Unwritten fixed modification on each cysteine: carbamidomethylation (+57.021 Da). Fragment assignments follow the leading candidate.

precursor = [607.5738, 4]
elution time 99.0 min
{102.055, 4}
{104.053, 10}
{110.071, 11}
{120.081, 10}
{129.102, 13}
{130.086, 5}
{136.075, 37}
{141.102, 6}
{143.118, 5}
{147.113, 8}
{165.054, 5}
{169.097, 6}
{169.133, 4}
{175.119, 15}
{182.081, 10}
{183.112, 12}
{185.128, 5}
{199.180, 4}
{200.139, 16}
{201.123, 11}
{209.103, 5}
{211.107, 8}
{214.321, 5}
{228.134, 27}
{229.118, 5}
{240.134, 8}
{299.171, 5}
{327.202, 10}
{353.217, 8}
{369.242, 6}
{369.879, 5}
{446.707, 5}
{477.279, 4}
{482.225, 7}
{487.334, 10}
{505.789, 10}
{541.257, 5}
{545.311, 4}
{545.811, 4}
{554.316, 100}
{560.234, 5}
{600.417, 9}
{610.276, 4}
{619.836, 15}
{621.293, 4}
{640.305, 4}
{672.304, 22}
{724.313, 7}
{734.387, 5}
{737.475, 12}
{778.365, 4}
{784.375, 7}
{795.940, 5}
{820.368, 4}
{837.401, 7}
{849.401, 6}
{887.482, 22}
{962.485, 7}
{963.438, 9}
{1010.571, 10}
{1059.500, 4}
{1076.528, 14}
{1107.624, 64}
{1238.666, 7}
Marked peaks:
* 175.12 = y(1) +R
* 487.33 = y(4) +ALK
* 600.42 = y(5) +L
* 737.48 = y(6) +H
* 369.24 = y(6)^2
* 477.28 = y(8)^2 +SE
* 1010.57 = y(9) +G
* 505.79 = y(9)^2
* 1107.62 = y(10) +P
* 554.32 = y(10)^2
* 369.88 = y(10)^3
* 1238.67 = y(11) +M
* 619.84 = y(11)^2
* 795.94 = y(15)^2
* 228.13 = b(2) +IN
* 299.17 = b(3) +A
* 837.40 = b(8)
* 1076.53 = b(11) +PAA
* 545.31 = y(10)-18^2
* 211.11 = b(2)-17
* 820.37 = b(8)-17
* 1059.50 = b(11)-17
* 200.14 = a(2)
* 141.10 = internal PA-28
* 169.10 = internal PA
* 185.13 = internal AL
* 209.10 = internal AH
* 240.13 = internal PAA
* 353.22 = internal PAAL
* 621.29 = internal PGSEHL
* 102.06 = imm(E)
* 104.05 = imm(M)
* 110.07 = imm(H)
* 545.81 = y(10)-18^2 M+1
Proposed peptide: INAVAHACPAALMPGSEHLALKR - 99%
Elemental formula: C105H175N33O29S2
Monoisotopic mass: 2426.2675 Da
Bonds covered: 12 of 22
Stretches of unproven order: I1-N2, V4-C8, P9-A11, S16-E17, A20-K22

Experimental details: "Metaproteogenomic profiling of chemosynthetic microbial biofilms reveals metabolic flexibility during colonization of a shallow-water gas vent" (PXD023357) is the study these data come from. The sample: organism: microbial mat metagenome (Epsilon- and Gammaproteobacteria); material: filamentous microbial biofilm; setting: shallow-water marine gas vent, about 3 m depth; extract: total protein, Laemmli buffer and urea, in-gel trypsin digest; method: label-free nanoLC-MS/MS, C18, Q Exactive HF, data-dependent acquisition. Peptides were generated by digestion with trypsin.